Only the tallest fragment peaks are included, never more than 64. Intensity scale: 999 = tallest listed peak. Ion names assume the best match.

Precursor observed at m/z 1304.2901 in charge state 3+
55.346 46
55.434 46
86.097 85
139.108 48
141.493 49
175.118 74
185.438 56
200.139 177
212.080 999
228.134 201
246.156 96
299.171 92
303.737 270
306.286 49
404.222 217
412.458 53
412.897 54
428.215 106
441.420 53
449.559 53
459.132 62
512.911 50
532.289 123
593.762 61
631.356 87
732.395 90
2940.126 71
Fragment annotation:
y1 +R	175.12
y2 +A	246.16
y4 +SA	404.22
y5 +Q	532.29
y6 +V	631.36
y7 +T	732.40
b2 +NI	228.13
b3 +A	299.17
b4 +E	428.22
a2	200.14
L/I immonium	86.10
Possible sequences:
1. NIAEPTMAYQGTQATSAVELYEM[Oxidation]AYASTGLTVQSAAR (confidence 50%)
2. NIAEPTM[Oxidation]AYQGTQATSAVELYEMAYASTGLTVQSAAR (confidence 40%)
Precursor neutral mass: 3909.848 Da

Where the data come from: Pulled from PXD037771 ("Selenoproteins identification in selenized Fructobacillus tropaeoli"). Source species: Fructobacillus tropaeoli. The peptides result from digestion with trypsin. Run on Q Exactive HF, fragmented with HCD.